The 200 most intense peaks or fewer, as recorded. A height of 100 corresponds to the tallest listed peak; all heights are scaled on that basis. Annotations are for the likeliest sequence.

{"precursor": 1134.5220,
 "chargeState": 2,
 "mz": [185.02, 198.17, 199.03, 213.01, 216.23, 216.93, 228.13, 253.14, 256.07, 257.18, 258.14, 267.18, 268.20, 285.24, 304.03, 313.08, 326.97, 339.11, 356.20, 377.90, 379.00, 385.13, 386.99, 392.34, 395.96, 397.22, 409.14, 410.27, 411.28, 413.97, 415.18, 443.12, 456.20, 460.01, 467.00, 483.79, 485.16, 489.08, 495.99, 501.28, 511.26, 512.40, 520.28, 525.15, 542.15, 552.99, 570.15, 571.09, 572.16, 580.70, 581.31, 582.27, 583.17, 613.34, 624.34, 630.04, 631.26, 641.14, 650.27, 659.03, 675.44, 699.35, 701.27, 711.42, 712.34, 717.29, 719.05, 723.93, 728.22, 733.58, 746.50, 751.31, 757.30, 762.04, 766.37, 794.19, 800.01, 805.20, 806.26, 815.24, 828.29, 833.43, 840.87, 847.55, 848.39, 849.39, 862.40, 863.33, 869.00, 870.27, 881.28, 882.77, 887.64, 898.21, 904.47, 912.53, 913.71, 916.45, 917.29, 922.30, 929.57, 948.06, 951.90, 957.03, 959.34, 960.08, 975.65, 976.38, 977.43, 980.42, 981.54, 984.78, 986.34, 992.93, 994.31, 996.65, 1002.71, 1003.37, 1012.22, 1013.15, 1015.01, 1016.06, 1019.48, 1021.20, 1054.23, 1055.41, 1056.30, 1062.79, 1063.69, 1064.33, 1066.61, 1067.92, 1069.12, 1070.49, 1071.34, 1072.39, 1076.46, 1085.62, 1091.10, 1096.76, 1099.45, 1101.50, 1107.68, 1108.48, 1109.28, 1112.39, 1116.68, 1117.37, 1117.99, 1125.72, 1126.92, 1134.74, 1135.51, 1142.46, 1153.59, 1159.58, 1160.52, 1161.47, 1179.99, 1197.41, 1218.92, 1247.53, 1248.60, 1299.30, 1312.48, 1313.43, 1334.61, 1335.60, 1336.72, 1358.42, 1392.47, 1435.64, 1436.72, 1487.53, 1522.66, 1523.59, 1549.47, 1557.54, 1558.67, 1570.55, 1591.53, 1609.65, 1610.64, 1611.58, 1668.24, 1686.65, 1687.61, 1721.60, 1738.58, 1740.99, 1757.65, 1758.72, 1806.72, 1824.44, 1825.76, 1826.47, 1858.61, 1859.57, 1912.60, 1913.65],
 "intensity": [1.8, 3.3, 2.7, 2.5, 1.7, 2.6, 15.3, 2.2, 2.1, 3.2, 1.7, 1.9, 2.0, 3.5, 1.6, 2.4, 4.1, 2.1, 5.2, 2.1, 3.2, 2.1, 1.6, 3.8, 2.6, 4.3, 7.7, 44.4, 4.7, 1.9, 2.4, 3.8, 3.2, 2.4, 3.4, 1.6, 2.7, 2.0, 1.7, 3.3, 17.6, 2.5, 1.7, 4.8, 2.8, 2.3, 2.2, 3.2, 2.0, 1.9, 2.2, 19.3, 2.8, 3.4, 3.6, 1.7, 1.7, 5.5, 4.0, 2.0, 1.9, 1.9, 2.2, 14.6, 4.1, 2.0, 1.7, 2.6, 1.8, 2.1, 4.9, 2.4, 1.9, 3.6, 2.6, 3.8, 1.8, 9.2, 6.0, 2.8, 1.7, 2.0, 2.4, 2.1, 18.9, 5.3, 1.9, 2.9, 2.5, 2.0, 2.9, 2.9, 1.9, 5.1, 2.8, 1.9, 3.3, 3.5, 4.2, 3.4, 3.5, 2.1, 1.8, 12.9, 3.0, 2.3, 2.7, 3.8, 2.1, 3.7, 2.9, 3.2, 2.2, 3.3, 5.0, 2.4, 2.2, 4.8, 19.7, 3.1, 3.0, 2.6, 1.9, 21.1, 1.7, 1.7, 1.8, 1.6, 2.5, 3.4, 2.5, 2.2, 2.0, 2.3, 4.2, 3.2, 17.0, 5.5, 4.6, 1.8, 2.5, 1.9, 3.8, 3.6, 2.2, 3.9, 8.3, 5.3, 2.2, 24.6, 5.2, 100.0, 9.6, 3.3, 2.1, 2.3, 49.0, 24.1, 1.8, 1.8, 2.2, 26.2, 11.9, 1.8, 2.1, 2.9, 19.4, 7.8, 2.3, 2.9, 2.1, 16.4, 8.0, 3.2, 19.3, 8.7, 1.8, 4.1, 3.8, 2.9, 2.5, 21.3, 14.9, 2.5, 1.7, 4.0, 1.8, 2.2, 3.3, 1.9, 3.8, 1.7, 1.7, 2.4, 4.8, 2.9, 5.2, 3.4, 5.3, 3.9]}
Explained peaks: y11 at 1160.52, y4 at 410.27, y12 at 1247.53, prec-H2O++ at 1125.72, y11 isotope at 1161.47, y16 at 1609.65, y20++ or b10 at 1021.20, y13 at 1334.61, y6 at 582.27, y15 at 1522.66, y8 at 848.39, y5 at 511.26, y21-H2O++ or y21-NH3++ at 1076.46, y14 at 1435.64, b2 at 228.13, y16 isotope at 1610.64, y7 at 711.42, y19++ at 957.03, y12 isotope at 1248.60, y16++ or a8 at 805.20, y15 isotope at 1523.59, y14 isotope at 1436.72, y13 isotope at 1335.60, b6-H2O at 641.14, y8 isotope at 849.39, b3 at 356.20, y18 at 1825.76, b10-H2O at 1003.37, y4 isotope at 411.28, b9-NH3 at 917.29, b15 at 1557.54, y7 isotope at 712.34, b16 at 1686.65, b4 at 443.12, b17 at 1757.65, y9 at 976.38, b15 isotope at 1558.67, b11 at 1108.48, b9-H2O at 916.45, b8-H2O at 815.24, y6 isotope at 583.17, y5 isotope at 512.40, a4 at 415.18, y3 at 313.08, b11 isotope at 1109.28, y9 isotope at 977.43, y2 at 256.07, b3-NH3 at 339.11, b7-H2O at 728.22, b16 isotope at 1687.61, y1 at 185.02, b17 isotope at 1758.72, a6 at 631.26
Best candidate: VQQSSESSTSSPSQHEATPGAR(+10) (confidence 99%)
Mods: a heavy SILAC label on R22
Mass error: +0.2 ppm
Bond coverage: 18 of 21
Neutral mass: 2267.029 Da
Order not fixed by the main ion series: V1-Q2, S5-E6, P12-S13

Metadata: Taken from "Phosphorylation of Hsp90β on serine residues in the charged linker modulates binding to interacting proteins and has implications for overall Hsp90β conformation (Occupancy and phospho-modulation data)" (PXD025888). In terms of species, the sample is from Homo sapiens. Mass spectrometer: Orbitrap Fusion. Expect fragment mass errors of up to 0.5 m/z.